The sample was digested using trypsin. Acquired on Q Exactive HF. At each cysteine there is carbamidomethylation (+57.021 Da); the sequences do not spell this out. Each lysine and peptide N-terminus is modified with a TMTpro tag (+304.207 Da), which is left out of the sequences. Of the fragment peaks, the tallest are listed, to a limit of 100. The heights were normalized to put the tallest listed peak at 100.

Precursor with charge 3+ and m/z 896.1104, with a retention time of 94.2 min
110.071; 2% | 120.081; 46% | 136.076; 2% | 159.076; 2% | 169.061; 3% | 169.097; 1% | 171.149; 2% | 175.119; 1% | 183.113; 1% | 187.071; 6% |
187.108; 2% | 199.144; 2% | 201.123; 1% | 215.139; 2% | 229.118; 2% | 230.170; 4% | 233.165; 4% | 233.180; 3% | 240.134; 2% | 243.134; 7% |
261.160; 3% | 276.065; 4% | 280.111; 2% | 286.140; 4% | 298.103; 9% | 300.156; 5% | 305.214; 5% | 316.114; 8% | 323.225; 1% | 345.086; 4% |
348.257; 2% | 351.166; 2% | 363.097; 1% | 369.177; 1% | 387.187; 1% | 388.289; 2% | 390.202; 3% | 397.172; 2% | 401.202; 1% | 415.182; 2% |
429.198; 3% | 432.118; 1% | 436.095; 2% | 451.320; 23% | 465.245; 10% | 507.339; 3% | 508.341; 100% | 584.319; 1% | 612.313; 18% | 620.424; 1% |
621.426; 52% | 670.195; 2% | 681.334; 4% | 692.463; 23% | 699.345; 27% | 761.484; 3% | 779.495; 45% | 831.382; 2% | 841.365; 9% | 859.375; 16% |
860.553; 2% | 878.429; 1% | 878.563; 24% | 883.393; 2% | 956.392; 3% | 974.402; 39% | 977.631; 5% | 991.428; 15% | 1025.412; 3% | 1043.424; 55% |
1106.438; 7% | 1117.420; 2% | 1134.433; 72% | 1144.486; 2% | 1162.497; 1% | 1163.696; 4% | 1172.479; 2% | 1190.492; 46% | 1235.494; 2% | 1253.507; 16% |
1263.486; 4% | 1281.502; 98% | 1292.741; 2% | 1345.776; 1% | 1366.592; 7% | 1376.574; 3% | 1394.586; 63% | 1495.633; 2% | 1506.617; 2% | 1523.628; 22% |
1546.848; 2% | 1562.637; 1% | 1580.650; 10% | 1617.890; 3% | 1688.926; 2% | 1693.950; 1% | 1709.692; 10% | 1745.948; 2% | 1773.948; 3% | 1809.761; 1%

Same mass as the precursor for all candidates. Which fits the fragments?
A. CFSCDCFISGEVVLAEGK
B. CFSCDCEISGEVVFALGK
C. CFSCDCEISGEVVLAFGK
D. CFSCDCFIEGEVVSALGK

Answer: D, CFSCDCFIEGEVVSALGK.

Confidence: high, 99%
Annotated peaks: imm. F (120.08), internal SA (159.08), internal EG-18 (169.06), internal VS-18 (169.10), internal VV-28 (171.15), internal EG (187.07), internal VS (187.11), internal VV (199.14), internal EV-28 (201.12), internal IE-28 (215.14), internal EV (229.12), internal FI-28 (233.17), internal IE (243.13), internal FI (261.16), internal CD (276.07), internal GEV (286.14), internal EGE-18 (298.10), internal IEG (300.16), cleaved tag (305.21), internal EGE (316.11), internal SCD-18 (345.09), internal SCD (363.10), internal FIE (390.20), internal EGEV (415.18), internal IEGE (429.20), internal CDC (436.10), y1 (451.32), b1 (465.25), y2 (508.34), a2 (584.32), b2 (612.31), y3 (621.43), b3-18 (681.33), y4 (692.46), b3 (699.35), y5-18 (761.48), y5 (779.50), a4 (831.38), b4-18 (841.37), b4 (859.38), y6-18 (860.55), y6 (878.56), b5-18 (956.39), b5 (974.40), y7 (977.63), a6 (1106.44), b6 (1134.43), y9 (1163.70), a7 (1253.51), b7-18 (1263.49), b7 (1281.50), y10 (1292.74), a8 (1366.59), b8-18 (1376.57), b8 (1394.59), a9 (1495.63), b9 (1523.63), b10-18 (1562.64), b10 (1580.65), b11 (1709.69)